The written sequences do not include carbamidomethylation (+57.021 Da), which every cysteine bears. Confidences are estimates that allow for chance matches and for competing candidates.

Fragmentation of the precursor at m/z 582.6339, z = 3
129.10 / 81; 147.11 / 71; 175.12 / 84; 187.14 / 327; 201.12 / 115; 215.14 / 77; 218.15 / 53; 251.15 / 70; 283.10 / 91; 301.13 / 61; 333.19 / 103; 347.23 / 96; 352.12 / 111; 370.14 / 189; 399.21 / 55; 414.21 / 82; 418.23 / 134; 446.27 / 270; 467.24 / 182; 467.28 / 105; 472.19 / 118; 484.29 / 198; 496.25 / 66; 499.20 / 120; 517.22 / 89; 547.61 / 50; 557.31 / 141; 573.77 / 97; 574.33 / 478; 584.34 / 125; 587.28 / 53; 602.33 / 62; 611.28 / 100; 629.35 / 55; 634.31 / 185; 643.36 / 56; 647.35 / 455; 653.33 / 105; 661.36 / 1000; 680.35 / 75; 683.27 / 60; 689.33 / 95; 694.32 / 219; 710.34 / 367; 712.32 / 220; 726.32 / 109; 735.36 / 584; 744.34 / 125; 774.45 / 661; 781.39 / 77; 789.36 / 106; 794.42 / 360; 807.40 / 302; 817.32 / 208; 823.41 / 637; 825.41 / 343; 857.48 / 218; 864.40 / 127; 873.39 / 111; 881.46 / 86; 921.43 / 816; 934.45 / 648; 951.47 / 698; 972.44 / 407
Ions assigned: y1 at 175.12 | a2 at 201.12 | y3 at 333.19 | y4 at 446.27 | y5-17 at 557.31 | y5 at 574.33 | b6 at 611.28 | y6-18 at 643.36 | y6 at 661.36 | y12^2+ at 680.35 | b7-18 at 694.32 | b7 at 712.32 | y7 at 774.45 | b8-18 at 807.40 | b8 at 825.41 | y8-64 at 857.48 | b9 at 972.44
Matches:
1) VESAHSTIM(ox)LSQLSAR (99%)
Mods: oxidation on M9 | Calculated monoisotopic mass: 1744.8778 Da | Precursor mass error: +1.2 ppm | Intensity explained: 35% | Cleavages seen: 10 of 15 | Protein: Uncharacterized protein (CHLRE_03g171100v5, A0A2K3DX26) | Protein positions: 83-98 | Neutral mass: 1744.880 Da | Residues whose order the peaks leave open: V1-A4, H5-S6, S14-A15

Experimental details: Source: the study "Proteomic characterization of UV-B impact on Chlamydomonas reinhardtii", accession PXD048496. Taxonomy: Chlamydomonas reinhardtii. Conditions of this sample: material: cells, membrane-enriched pellet; treatment: UV-B; time: 16 h; medium: High Salt Medium. Digestion protease: trypsin. These spectra were measured on Q Exactive HF.